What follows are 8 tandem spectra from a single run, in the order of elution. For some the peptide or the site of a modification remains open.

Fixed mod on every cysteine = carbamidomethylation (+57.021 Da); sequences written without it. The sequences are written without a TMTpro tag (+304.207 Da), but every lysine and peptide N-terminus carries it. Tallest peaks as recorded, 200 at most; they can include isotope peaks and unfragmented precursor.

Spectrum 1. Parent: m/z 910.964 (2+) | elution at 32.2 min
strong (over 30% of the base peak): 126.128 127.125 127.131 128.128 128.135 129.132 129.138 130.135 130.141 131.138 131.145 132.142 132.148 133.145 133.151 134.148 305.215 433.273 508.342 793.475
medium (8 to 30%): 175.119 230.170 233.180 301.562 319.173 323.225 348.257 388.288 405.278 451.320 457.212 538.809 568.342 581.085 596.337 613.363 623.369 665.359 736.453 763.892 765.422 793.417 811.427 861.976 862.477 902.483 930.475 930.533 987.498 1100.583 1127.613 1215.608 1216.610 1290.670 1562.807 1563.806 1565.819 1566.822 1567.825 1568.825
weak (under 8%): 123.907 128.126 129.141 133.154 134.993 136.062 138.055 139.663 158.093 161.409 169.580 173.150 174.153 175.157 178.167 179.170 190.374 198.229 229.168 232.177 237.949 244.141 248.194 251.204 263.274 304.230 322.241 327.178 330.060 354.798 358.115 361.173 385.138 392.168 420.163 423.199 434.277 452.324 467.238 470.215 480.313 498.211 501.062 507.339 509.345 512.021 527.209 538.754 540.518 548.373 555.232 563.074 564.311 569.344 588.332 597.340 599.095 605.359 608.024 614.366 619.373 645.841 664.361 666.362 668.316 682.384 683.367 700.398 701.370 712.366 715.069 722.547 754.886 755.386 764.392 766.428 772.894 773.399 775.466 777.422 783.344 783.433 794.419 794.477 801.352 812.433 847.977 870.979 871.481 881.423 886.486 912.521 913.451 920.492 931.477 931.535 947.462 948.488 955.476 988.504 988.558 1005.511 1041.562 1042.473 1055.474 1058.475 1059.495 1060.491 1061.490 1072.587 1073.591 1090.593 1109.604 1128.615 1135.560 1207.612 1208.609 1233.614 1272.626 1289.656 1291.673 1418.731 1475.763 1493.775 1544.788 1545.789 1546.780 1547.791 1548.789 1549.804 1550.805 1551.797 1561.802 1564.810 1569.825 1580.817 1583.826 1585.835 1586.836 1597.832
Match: QYS(ph)QHGLDGK, probability 0.99
Formula: C64[13C]14H124N17[15N]4O26P; Share of listed intensity explained: 73%; Protein match: Exocyst complex component 7 (Exoc7, O35250)
Annotated peaks: reporter ion at 126.128; reporter ion at 127.125; reporter ion at 127.131; reporter ion at 128.126; reporter ion at 128.128; reporter ion at 128.135; reporter ion at 129.132; reporter ion at 129.138; reporter ion at 129.141; reporter ion at 130.135; reporter ion at 130.141; reporter ion at 131.138; reporter ion at 131.145; reporter ion at 132.142; reporter ion at 132.148; reporter ion at 133.145; reporter ion at 133.151; reporter ion at 133.154; reporter ion at 134.148; intact tag at 305.215; a1 at 405.278; internal HGLD at 423.199; b1 at 433.273; b1 M+1 at 434.277; y1 at 451.320; y1 M+1 at 452.324; y2 at 508.342; y2 M+1 at 509.345; y8-98^2+ at 564.311; a2 at 568.342; a2 M+1 at 569.344; b2 at 596.337; b2 M+1 at 597.340; y3-18 at 605.359; y3 at 623.369; y9-98^2+ at 645.841; b3-98 at 665.359; b3-98 M+1 at 666.362; y4 at 736.453; y5-18 at 775.466; b4-98 at 793.417; y5 at 793.475; b4-98 M+1 at 794.419; y5 M+1 at 794.477; precursor-98^2+ at 861.976; precursor-98^2+ M+1 at 862.477; b5-98 at 930.475; y6 at 930.533; b5-98 M+1 at 931.477; y6 M+1 at 931.535; b6-98 at 987.498; b6-98 M+1 at 988.504; y7-17 at 1041.562; b7-98 at 1100.583; y8-98 at 1127.613; y8-98 M+1 at 1128.615; b8-98 at 1215.608; b8-98 M+1 at 1216.610; b9-98 at 1272.626; y9-98 at 1290.670; y9-98 M+1 at 1291.673

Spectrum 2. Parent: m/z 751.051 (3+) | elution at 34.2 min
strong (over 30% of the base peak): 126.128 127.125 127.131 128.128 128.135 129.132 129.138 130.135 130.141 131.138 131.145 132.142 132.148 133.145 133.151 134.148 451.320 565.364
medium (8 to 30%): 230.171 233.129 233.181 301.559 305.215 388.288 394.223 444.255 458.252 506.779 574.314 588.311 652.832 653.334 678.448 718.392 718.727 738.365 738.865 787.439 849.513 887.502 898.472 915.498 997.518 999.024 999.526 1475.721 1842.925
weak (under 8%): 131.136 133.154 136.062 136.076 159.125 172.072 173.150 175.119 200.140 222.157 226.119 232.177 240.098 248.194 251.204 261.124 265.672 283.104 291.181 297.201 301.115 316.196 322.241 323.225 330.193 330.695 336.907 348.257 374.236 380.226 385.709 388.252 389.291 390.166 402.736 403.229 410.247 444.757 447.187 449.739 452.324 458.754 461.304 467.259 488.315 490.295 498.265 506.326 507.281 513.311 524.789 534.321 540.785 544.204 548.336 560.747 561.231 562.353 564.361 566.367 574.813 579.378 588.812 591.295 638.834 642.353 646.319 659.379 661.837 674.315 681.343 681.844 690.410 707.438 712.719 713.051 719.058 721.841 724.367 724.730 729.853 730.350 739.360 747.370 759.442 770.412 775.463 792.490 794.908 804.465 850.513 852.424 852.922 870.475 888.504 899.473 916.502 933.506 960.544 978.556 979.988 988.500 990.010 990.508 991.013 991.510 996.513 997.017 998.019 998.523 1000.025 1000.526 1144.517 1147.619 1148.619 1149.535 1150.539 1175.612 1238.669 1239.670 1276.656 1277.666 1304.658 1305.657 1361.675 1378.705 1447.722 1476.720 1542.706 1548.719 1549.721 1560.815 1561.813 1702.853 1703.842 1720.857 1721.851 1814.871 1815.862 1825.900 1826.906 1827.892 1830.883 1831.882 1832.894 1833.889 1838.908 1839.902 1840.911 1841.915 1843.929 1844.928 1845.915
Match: S(ph)REQQPYEGNINK, probability 0.99
Formula: C81[13C]14H154N23[15N]4O33P; Share of listed intensity explained: 72%; Protein match: Leucine-rich repeat-containing protein 7 (Lrrc7, Q80TE7)
Annotated peaks: reporter ion at 126.128; reporter ion at 127.125; reporter ion at 127.131; reporter ion at 128.128; reporter ion at 128.135; reporter ion at 129.132; reporter ion at 129.138; reporter ion at 130.135; reporter ion at 130.141; reporter ion at 131.136; reporter ion at 131.138; reporter ion at 131.145; reporter ion at 132.142; reporter ion at 132.148; reporter ion at 133.145; reporter ion at 133.151; reporter ion at 133.154; reporter ion at 134.148; Imm-Y at 136.076; internal GN at 172.072; internal QP at 226.119; internal PY-28 at 233.129; internal PY at 261.124; b2-98^2+ at 265.672; internal EGN-18 at 283.104; internal EGN at 301.115; intact tag at 305.215; b3-98^2+ at 330.193; b3-98^2+ M+1 at 330.695; internal PYE at 390.166; b4-98^2+ at 394.223; internal PYEG at 447.187; y1 at 451.320; y1 M+1 at 452.324; b5-98^2+ at 458.252; b5-98^2+ M+1 at 458.754; b6-98^2+ at 506.779; b6-98^2+ M+1 at 507.281; y2-17 at 548.336; internal PYEGN at 561.231; y2 at 565.364; y2 M+1 at 566.367; b7-98^2+ at 588.311; b7-98^2+ M+1 at 588.812; b8-98^2+ at 652.832; b8-98^2+ M+1 at 653.334; b3-98 at 659.379; internal PYEGNI at 674.315; y3 at 678.448; b9-98^2+ at 681.343; b9-98^2+ M+1 at 681.844; precursor-98^3+ at 718.392; precursor-98^3+ M+1 at 718.727; precursor-98^3+ M+2 at 719.058; b10-98^2+ at 738.365; b10-98^2+ M+1 at 738.865; y4-17 at 775.463; b4-98 at 787.439; y4 at 792.490; b11-98^2+ at 794.908; y5 at 849.513; y5 M+1 at 850.513; b5-98 at 915.498; b5-98 M+1 at 916.502; y6-18 at 960.544; y6 at 978.556; b7-98 at 1175.612; y8 at 1238.669; y8 M+1 at 1239.670; b8-98 at 1304.658; b8-98 M+1 at 1305.657; b9-98 at 1361.675; b10-98 at 1475.721; b10-98 M+1 at 1476.720; b12-98 at 1702.853; b12-98 M+1 at 1703.842

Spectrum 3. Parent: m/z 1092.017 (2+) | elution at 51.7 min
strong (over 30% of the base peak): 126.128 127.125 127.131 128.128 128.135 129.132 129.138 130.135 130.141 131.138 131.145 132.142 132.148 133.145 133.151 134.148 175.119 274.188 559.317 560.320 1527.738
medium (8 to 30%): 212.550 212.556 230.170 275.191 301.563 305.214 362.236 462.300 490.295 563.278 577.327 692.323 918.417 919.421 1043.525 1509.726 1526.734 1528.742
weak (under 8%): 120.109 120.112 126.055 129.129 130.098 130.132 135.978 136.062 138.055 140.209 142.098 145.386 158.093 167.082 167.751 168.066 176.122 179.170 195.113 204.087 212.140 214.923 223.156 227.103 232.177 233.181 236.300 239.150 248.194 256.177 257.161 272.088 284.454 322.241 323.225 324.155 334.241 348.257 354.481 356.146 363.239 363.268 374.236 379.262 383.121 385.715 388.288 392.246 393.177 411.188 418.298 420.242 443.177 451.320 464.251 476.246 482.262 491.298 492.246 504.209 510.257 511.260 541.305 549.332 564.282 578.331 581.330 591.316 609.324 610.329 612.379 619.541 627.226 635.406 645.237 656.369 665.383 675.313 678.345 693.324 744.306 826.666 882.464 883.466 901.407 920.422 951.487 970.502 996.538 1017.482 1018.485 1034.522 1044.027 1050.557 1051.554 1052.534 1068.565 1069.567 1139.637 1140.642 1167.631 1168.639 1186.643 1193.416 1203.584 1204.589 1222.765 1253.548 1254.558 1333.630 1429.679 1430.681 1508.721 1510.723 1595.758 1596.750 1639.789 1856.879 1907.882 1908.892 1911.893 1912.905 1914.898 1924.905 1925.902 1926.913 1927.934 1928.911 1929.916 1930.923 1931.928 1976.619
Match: GQS(ph)PPESVVPEESSDVR, probability 0.99
Formula: C82[13C]7H145N22[15N]2O37P; Share of listed intensity explained: 72%; Protein match: Serine/threonine-protein kinase LMTK2 (Lmtk2, Q3TYD6)
Annotated peaks: reporter ion at 126.128; reporter ion at 127.125; reporter ion at 127.131; reporter ion at 128.128; reporter ion at 128.135; reporter ion at 129.129; reporter ion at 129.132; reporter ion at 129.138; reporter ion at 130.132; reporter ion at 130.135; reporter ion at 130.141; reporter ion at 131.138; reporter ion at 131.145; reporter ion at 132.142; reporter ion at 132.148; reporter ion at 133.145; reporter ion at 133.151; reporter ion at 134.148; y1-17 at 158.093; y1 at 175.119; y1 M+1 at 176.122; internal PP at 195.113; internal PE at 227.103; y2-18 at 256.177; y2-17 at 257.161; y2 at 274.188; y2 M+1 at 275.191; intact tag at 305.214; internal PPE at 324.155; a1 at 334.241; internal PEE at 356.146; b1 at 362.236; b1 M+1 at 363.239; internal PPES at 411.188; internal PEES at 443.177; a2 at 462.300; y4 at 476.246; b2 at 490.295; b2 M+1 at 491.298; internal PPESV at 510.257; internal PPESV M+1 at 511.260; b3-98 at 559.317; b3-98 M+1 at 560.320; y5 at 563.278; y5 M+1 at 564.282; internal PPESVV at 609.324; internal PPESVV M+1 at 610.329; internal PEESSD at 645.237; b4-98 at 656.369; y6 at 692.323; y6 M+1 at 693.324; b6-98 at 882.464; b6-98 M+1 at 883.466; y8 at 918.417; y8 M+1 at 919.421; y8 M+2 at 920.422; y9 at 1017.482; y9 M+1 at 1018.485; b8-98 at 1068.565; b8-98 M+1 at 1069.567; b9-98 at 1167.631; b9-98 M+1 at 1168.639; y11 at 1203.584; y11 M+1 at 1204.589; y13 at 1429.679; y13 M+1 at 1430.681; y14-18 at 1508.721; y14 at 1526.734; y15-98 at 1595.758

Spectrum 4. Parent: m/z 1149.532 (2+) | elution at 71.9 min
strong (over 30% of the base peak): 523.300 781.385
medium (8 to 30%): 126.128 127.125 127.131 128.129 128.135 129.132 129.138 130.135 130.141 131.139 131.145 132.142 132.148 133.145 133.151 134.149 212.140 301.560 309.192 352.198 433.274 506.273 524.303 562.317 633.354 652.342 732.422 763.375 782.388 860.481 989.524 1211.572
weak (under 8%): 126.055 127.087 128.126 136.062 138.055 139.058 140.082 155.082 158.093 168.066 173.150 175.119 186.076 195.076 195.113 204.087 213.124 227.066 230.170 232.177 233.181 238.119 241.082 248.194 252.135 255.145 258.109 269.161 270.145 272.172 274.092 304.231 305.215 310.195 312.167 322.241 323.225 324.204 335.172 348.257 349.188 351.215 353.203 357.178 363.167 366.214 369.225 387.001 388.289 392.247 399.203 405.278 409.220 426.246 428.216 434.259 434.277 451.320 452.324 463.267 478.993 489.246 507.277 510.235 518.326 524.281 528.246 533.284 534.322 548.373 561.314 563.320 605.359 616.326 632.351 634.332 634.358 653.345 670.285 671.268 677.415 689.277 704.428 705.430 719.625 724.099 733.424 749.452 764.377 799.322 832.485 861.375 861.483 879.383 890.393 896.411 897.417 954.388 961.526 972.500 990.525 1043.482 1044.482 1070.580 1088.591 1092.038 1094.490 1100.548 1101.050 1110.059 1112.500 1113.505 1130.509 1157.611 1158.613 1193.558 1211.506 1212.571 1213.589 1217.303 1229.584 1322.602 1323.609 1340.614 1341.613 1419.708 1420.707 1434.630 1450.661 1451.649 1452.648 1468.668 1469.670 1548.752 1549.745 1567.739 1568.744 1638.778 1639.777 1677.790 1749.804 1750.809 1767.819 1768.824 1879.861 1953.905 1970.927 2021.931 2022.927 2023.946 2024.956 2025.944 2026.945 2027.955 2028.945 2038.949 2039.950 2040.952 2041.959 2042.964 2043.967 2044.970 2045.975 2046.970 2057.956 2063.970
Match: QEAVQEVS(ph)FDEEPGPPR, probability 0.99
Formula: C90[13C]7H150N23[15N]2O37P; Share of listed intensity explained: 79%; Protein match: Microtubule-associated serine/threonine-protein kinase 3 (Mast3, Q3U214)
Annotated peaks: reporter ion at 126.128; internal PG-28 at 127.087; reporter ion at 127.125; reporter ion at 127.131; reporter ion at 128.126; reporter ion at 128.129; reporter ion at 128.135; reporter ion at 129.132; reporter ion at 129.138; reporter ion at 130.135; reporter ion at 130.141; reporter ion at 131.139; reporter ion at 131.145; reporter ion at 132.142; reporter ion at 132.148; reporter ion at 133.145; reporter ion at 133.151; reporter ion at 134.149; internal PG at 155.082; y1-17 at 158.093; y1 at 175.119; internal PP at 195.113; internal PGP at 252.135; y2-17 at 255.145; internal QE at 258.109; y2 at 272.172; intact tag at 305.215; internal PGPP at 349.188; y3-18 at 351.215; y3-17 at 352.198; y3-17 M+1 at 353.203; internal VQE at 357.178; y3 at 369.225; a1 at 405.278; y4-17 at 409.220; y4 at 426.246; internal EAVQ at 428.216; b1 at 433.274; b1 M+1 at 434.277; y5-17 at 506.273; y5-17 M+1 at 507.277; y5 at 523.300; y5 M+1 at 524.303; a2 at 534.322; b2 at 562.317; b2 M+1 at 563.320; a3 at 605.359; b3-17 at 616.326; b3 at 633.354; y6-18 at 634.332; b3 M+1 at 634.358; y6 at 652.342; y6 M+1 at 653.345; a4 at 704.428; a4 M+1 at 705.430; b4 at 732.422; b4 M+1 at 733.424; y7-18 at 763.375; y7-18 M+1 at 764.377; y7 at 781.385; y7 M+1 at 782.388; a5 at 832.485; b5 at 860.481; b5 M+1 at 861.483; y8-17 at 879.383; y8 at 896.411; y8 M+1 at 897.417; a6 at 961.526; b6-17 at 972.500; b6 at 989.524; b6 M+1 at 990.525; y9 at 1043.482; y9 M+1 at 1044.482; b7-18 at 1070.580; b7 at 1088.591; precursor-98^2+ at 1100.548; precursor-98^2+ M+1 at 1101.050; y10-98 at 1112.500; y10-98 M+1 at 1113.505; b8-98 at 1157.611; b8-98 M+1 at 1158.613; y11-98 at 1211.572; y11-98 M+1 at 1212.571; y12-98 at 1340.614; y12-98 M+1 at 1341.613; b10-98 at 1419.708; b10-98 M+1 at 1420.707; y13-98 at 1468.668; y13-98 M+1 at 1469.670; b11-98 at 1548.752; b11-98 M+1 at 1549.745; y14-98 at 1567.739; y14-98 M+1 at 1568.744; y15-98 at 1638.778; y15-98 M+1 at 1639.777; b12-98 at 1677.790; y16-98 at 1767.819; y16-98 M+1 at 1768.824

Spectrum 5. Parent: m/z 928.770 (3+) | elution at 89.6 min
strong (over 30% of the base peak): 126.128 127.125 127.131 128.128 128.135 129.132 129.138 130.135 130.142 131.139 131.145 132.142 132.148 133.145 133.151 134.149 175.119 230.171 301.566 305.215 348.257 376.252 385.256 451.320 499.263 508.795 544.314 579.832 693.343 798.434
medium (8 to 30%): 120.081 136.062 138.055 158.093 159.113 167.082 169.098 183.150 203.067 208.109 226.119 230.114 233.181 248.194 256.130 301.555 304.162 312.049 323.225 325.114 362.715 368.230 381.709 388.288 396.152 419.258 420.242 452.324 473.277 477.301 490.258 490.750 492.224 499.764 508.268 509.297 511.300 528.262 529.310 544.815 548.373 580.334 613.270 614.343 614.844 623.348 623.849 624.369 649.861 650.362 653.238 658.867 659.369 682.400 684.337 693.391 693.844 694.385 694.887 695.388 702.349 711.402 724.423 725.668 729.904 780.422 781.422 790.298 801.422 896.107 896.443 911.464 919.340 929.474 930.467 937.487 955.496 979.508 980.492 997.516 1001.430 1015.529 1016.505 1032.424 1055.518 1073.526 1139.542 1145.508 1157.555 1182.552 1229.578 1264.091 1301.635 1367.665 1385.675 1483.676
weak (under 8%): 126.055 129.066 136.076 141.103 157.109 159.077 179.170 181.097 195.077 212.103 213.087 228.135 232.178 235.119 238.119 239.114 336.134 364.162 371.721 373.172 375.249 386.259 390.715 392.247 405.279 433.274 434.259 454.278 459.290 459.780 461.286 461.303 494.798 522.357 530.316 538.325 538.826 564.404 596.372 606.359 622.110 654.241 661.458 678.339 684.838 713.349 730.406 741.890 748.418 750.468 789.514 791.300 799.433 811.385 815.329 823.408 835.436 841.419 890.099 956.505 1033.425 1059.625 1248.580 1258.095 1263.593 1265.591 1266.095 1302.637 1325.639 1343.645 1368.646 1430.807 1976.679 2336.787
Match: ATFSSMSGLDSVSDSGEGRGS(ph)PLR, probability 0.95
Formula: C105[13C]7H184N31[15N]2O45PS; Share of listed intensity explained: 57%; Protein match: LIM domain only 7 (Lmo7, A0AAQ4VMW3)
Annotated peaks: Imm-F at 120.081; reporter ion at 126.128; reporter ion at 127.125; reporter ion at 127.131; reporter ion at 128.128; reporter ion at 128.135; reporter ion at 129.132; reporter ion at 129.138; reporter ion at 130.135; reporter ion at 130.142; reporter ion at 131.139; reporter ion at 131.145; reporter ion at 132.142; reporter ion at 132.148; reporter ion at 133.145; reporter ion at 133.151; reporter ion at 134.149; y1-18 at 157.109; y1-17 at 158.093; y1 at 175.119; intact tag at 305.215; a1 at 348.257; y7-98^2+ at 362.715; y3-17 at 368.230; internal SGLD at 373.172; b1 at 376.252; y3 at 385.256; y3 M+1 at 386.259; y4-98 at 454.278; b2-18 at 459.290; b2 at 477.301; y10-98^2+ at 499.263; y10-98^2+ M+1 at 499.764; y5-98 at 511.300; a3 at 596.372; b3-18 at 606.359; b3 at 624.369; y14-98^2+ at 693.343; b4-18 at 693.391; y14-98^2+ M+1 at 693.844; b4 at 711.402; y7-98 at 724.423; b5-18 at 780.422; b5-18 M+1 at 781.422; b5 at 798.434; b5 M+1 at 799.433; precursor-98^3+ at 896.107; precursor-98^3+ M+1 at 896.443; b6-18 at 911.464; y10-98 at 997.516; b7 at 1016.505; b8-18 at 1055.518; b8 at 1073.526; b10 at 1301.635; b10 M+1 at 1302.637; y14-98 at 1385.675

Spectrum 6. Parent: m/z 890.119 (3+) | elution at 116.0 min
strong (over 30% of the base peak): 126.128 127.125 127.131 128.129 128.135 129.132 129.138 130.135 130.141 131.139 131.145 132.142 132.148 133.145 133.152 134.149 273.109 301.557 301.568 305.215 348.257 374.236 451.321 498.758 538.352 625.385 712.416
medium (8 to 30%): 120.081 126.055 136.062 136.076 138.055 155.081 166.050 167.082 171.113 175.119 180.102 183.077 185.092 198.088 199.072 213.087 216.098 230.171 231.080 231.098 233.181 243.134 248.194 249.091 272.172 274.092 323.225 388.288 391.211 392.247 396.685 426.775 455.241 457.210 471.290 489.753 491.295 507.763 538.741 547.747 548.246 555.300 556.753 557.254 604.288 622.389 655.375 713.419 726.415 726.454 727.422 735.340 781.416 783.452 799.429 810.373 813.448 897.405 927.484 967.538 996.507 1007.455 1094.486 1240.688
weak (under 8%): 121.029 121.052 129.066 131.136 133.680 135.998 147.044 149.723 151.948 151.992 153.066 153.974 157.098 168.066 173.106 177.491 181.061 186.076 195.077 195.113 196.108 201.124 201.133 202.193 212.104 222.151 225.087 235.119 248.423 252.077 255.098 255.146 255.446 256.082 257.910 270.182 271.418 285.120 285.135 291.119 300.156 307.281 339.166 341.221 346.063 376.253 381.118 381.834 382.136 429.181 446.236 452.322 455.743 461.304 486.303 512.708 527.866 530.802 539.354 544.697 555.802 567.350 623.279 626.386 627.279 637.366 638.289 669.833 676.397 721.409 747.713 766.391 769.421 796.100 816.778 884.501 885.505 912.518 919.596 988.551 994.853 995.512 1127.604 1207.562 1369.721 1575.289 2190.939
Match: S(ph)PPSGSQSLLEGIM(ox)TASSSK, probability 0.75 or SPPS(ph)GSQSLLEGIM(ox)TASSSK, probability 0.20
Protein match: 182 kDa tankyrase-1-binding protein (Tnks1bp1, P58871)
Annotated peaks, taking the likeliest candidate: reporter ion at 126.128; reporter ion at 127.125; reporter ion at 127.131; reporter ion at 128.129; reporter ion at 128.135; reporter ion at 129.132; reporter ion at 129.138; reporter ion at 130.135; reporter ion at 130.141; reporter ion at 131.136; reporter ion at 131.139; reporter ion at 131.145; reporter ion at 132.142; reporter ion at 132.148; reporter ion at 133.145; reporter ion at 133.152; reporter ion at 134.149; internal LEG at 300.156; intact tag at 305.215; internal PPSG at 339.166; y1 at 451.321; y1 M+1 at 452.322; b2-98 at 471.290; y7-17^2+ at 507.763; y2 at 538.352; y2 M+1 at 539.354; y3 at 625.385; y3 M+1 at 626.386; b4-98 at 655.375; y4 at 712.416; y4 M+1 at 713.419; b4-18 at 735.340; y5 at 783.452; b6-98 at 799.429; b5 at 810.373; y13-18^2+ at 813.448; y6 at 884.501; y6 M+1 at 885.505; b6 at 897.405; b7-98 at 927.484; y7-64 at 967.538; b7-18 at 1007.455; b8-18 at 1094.486; b9-98 at 1127.604; b9-18 at 1207.562; b10-98 at 1240.688; b11-98 at 1369.721

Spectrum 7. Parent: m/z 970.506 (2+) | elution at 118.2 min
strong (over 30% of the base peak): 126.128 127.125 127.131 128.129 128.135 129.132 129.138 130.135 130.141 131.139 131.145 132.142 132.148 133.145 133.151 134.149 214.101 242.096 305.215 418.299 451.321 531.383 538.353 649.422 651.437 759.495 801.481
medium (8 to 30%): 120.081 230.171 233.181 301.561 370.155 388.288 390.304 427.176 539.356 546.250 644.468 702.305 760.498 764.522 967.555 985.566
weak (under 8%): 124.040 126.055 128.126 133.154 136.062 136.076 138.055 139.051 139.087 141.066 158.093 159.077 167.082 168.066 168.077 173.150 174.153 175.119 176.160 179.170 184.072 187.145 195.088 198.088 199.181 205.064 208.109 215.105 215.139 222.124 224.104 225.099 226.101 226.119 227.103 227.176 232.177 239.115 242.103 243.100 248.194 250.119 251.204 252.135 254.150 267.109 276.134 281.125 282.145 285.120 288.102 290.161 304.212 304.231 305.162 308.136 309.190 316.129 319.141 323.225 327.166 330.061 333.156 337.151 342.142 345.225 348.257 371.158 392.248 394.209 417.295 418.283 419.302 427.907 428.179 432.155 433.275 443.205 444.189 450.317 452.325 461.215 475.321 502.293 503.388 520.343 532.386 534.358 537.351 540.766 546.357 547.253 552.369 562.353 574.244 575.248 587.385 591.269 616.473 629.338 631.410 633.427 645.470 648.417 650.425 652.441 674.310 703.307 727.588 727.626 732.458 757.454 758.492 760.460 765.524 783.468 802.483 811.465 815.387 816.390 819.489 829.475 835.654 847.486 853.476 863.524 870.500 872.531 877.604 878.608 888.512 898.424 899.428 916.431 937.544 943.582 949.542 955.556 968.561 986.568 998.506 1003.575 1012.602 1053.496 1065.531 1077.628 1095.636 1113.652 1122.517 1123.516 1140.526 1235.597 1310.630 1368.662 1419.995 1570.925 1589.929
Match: LLLDPS(ph)ST(ph)PTK, probability 0.70 or LLLDPSS(ph)T(ph)PTK, probability 0.25
Protein match: Ragulator complex protein LAMTOR1 (Lamtor1, Q9CQ22)
Annotated peaks, taking the likeliest candidate: reporter ion at 126.128; reporter ion at 127.125; reporter ion at 127.131; reporter ion at 128.126; reporter ion at 128.129; reporter ion at 128.135; reporter ion at 129.132; reporter ion at 129.138; reporter ion at 130.135; reporter ion at 130.141; reporter ion at 131.139; reporter ion at 131.145; reporter ion at 132.142; reporter ion at 132.148; reporter ion at 133.145; reporter ion at 133.151; reporter ion at 133.154; reporter ion at 134.149; intact tag at 305.215; a1 at 390.304; b1 at 418.299; b1 M+1 at 419.302; y1 at 451.321; y1 M+1 at 452.325; a2 at 503.388; b2 at 531.383; b2 M+1 at 532.386; y2-18 at 534.358; y2 at 552.369; y7^2+ at 591.269; a3 at 616.473; y3-18 at 631.410; b3 at 644.468; b3 M+1 at 645.470; y3 at 649.422; y3 M+1 at 650.425; y4-98 at 732.458; b4 at 759.495; b4 M+1 at 760.498; y5-98 at 819.489; b7-98 at 1012.602

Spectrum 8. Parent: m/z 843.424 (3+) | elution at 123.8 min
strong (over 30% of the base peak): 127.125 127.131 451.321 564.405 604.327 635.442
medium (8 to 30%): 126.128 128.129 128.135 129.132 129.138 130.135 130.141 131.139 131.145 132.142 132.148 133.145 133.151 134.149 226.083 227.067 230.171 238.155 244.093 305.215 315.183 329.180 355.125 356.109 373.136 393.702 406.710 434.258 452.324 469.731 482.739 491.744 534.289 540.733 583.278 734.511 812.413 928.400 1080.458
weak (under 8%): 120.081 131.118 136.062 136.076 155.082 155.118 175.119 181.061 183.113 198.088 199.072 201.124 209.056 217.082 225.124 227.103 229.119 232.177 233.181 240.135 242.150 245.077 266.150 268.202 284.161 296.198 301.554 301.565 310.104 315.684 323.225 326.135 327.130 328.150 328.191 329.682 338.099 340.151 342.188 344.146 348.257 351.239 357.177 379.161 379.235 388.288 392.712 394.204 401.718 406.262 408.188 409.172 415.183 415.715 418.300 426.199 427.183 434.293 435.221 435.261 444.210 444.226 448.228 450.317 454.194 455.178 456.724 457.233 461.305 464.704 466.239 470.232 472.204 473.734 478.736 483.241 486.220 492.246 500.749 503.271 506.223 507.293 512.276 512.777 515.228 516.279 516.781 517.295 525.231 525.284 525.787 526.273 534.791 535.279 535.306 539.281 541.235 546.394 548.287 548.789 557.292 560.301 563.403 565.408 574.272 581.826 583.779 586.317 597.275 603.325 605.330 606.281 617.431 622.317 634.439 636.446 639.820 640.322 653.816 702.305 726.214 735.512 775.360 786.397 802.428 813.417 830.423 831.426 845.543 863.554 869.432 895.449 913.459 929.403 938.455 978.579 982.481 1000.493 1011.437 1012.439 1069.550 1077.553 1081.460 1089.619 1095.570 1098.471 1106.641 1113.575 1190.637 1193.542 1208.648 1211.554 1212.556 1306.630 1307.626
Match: ETS(ph)PETS(ph)LIQDEVALK, probability 0.95
Formula: C91[13C]14H178N20[15N]4O42P2; Share of listed intensity explained: 61%; Protein match: Microtubule-associated protein 2 (Map2, P20357)
Annotated peaks: reporter ion at 126.128; reporter ion at 127.125; reporter ion at 127.131; reporter ion at 128.129; reporter ion at 128.135; reporter ion at 129.132; reporter ion at 129.138; reporter ion at 130.135; reporter ion at 130.141; reporter ion at 131.139; reporter ion at 131.145; reporter ion at 132.142; reporter ion at 132.148; reporter ion at 133.145; reporter ion at 133.151; reporter ion at 134.149; internal EV-28 at 201.124; internal DE-28 at 217.082; internal DE-18 at 227.067; internal PE at 227.103; internal EV at 229.119; internal IQ at 242.150; internal QD at 244.093; internal DE at 245.077; intact tag at 305.215; internal DEV-18 at 326.135; internal PET at 328.150; internal DEV at 344.146; internal QDE-18 at 355.125; internal IQD at 357.177; internal QDE at 373.136; a1 at 406.262; internal DEVA at 415.183; b1 at 434.258; y1-17 at 434.293; b1 M+1 at 435.261; y1 at 451.321; y1 M+1 at 452.324; internal QDEV at 472.204; internal IQDE at 486.220; b2-18 at 517.295; b2 at 535.306; y2-18 at 546.394; y2 at 564.405; y2 M+1 at 565.408; b3-98 at 604.327; b3-98 M+1 at 605.330; y3-18 at 617.431; y3 at 635.442; y3 M+1 at 636.446; b3 at 702.305; y4 at 734.511; y4 M+1 at 735.512; b5-98 at 830.423; b5-98 M+1 at 831.426; y5-18 at 845.543; y5 at 863.554; b5 at 928.400; b5 M+1 at 929.403; y6 at 978.579; b6-18 at 1011.437; b6-18 M+1 at 1012.439; y7-17 at 1089.619; b7-98 at 1098.471; y7 at 1106.641; b8-98 at 1211.554; b8-98 M+1 at 1212.556

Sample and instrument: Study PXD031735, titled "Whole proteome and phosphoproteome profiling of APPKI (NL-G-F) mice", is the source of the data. Taxon: Mus musculus. Recorded for this sample: material: brain. The digest was prepared with trypsin. MS2 spectra: HCD, acquired on Q Exactive HF.